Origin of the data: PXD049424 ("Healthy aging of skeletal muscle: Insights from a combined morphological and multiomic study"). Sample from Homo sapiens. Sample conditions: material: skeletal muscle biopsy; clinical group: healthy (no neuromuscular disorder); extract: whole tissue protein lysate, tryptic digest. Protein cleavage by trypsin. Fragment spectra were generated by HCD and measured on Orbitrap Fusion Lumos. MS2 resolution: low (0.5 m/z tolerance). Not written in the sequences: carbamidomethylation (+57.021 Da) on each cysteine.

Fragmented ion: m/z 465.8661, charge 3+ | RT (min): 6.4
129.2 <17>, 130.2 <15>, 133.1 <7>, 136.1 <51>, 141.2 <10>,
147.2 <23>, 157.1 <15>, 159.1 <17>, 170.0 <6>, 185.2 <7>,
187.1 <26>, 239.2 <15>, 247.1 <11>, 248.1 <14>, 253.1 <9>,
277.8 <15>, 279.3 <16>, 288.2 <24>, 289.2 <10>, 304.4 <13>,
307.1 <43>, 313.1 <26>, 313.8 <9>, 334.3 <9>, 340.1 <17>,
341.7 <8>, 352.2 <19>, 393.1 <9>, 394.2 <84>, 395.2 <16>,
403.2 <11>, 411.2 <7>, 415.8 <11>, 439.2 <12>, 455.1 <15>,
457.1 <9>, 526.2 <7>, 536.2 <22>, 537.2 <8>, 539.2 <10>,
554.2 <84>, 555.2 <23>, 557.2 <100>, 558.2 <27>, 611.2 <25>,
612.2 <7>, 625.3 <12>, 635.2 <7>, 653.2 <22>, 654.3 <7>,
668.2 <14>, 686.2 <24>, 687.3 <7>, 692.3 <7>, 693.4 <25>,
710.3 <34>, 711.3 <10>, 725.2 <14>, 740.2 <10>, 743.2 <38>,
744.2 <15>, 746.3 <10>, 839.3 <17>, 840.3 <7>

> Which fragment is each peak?
147.2: y1; 307.1: y2; 394.2: y3; 557.2: y4; 279.3: y4++; 686.2: y5; 743.2: y6; 352.2: b3; 439.2: b4; 554.2: b5; 277.8: b5++; 653.2: b6; 710.3: b7; 839.3: b8; 625.3: b11++; 539.2: y4-H2O; 668.2: y5-H2O; 635.2: b6-H2O; 692.3: b7-H2O; 187.1: a2; 526.2: a5; 536.2: b5-H2O or b10-H2O++; 136.1: imm. Y; 395.2: y3 M+1; 555.2: b5 M+1; 558.2: y4 M+1; 654.3: b6 M+1; 687.3: y5 M+1; 711.3: b7 M+1; 744.2: y6 M+1; 840.3: b8 M+1

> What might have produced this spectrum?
{"VDHSDVGEYSCK": "99%"}

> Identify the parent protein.
Titin (TTN, Q8WZ42), residues 8009 to 8020.

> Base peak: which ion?
The signal at m/z 557.2 is annotated y4: the last 4 residues (YSCK), charge 1+.

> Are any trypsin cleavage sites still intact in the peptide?
No missed cleavages.

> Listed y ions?
y1, y2, y3, y4, y5 and y6.